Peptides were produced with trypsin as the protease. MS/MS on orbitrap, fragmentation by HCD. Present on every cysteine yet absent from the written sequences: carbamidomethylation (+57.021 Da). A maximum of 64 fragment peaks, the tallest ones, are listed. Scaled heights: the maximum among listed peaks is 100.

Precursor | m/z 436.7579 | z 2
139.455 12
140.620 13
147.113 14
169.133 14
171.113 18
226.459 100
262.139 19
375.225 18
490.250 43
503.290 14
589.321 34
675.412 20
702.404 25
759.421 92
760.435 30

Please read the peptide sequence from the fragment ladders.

The neutral mass calculated from the precursor m/z 436.7579 and charge 2+ is 871.501 Da.

From the C-terminus, the y series, with water plus one proton (19.018) as its origin:
y1 147.113: +128.095 = K
y2 262.139: +115.026 = D
y3 375.225: +113.086 = L/I
y4 490.250: +115.025 = D
y5 589.321: +99.071 = V
y6 702.404: +113.083 = L/I
y7 759.421: +57.017 = G
From the final y ion to the full peptide (MH+): 113.09 = L/I

Match = LGLVDLDK, mass (calc.) = 871.501 Da. Telling L from I takes more than these masses.

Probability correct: 0.99
Peak assignments: {"759.421": "y7", "490.250": "y4", "589.321": "y5", "702.404": "y6", "262.139": "y2", "171.113": "b2", "375.225": "y3", "147.113": "y1"}